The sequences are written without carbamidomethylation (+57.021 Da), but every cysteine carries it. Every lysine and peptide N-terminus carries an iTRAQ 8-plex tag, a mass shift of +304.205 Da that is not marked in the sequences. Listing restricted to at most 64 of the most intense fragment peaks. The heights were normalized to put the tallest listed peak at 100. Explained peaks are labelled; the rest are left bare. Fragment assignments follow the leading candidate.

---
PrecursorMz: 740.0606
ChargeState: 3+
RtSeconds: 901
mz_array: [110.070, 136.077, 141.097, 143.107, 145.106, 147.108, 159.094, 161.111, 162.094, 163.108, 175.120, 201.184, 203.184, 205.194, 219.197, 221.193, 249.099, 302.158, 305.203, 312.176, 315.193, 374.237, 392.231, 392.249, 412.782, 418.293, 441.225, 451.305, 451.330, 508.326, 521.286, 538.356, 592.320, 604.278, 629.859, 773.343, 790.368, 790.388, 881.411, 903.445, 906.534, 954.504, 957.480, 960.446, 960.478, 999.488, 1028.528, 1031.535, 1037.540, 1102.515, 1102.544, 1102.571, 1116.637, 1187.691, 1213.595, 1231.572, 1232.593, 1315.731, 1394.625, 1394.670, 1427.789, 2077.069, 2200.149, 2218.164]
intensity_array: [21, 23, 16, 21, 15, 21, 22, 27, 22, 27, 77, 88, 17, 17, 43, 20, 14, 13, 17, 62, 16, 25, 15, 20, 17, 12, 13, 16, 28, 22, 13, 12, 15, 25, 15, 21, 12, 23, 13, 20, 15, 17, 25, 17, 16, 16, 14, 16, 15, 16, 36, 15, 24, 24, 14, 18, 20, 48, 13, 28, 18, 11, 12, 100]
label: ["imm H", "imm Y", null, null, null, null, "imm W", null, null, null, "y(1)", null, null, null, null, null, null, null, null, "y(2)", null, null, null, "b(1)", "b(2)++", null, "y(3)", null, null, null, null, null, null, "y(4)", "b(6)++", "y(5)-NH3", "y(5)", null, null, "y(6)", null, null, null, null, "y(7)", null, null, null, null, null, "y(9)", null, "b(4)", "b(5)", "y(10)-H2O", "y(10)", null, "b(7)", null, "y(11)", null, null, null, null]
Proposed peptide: SKYEAAGIWYEHR
Match probability: 0.99
Alternative assignments: none
Bonds covered: 12 of 12 | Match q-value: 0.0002 | Source protein: Isocitrate dehydrogenase [NADP] (Ahy_A07g032256, A0A444YCA5) | Protein's organism: Arachis hypogaea | Neutral mass: 2217.160 Da | Order not shown by the fragments: none

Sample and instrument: The sample was taken from Arachis hypogaea. Sample details: run type: fraction series; material: shell; extract: high-pH reversed-phase peptide fraction; itraq channels: mixed treatment conditions. Protein cleavage by trypsin. Instrument: TripleTOF 5600.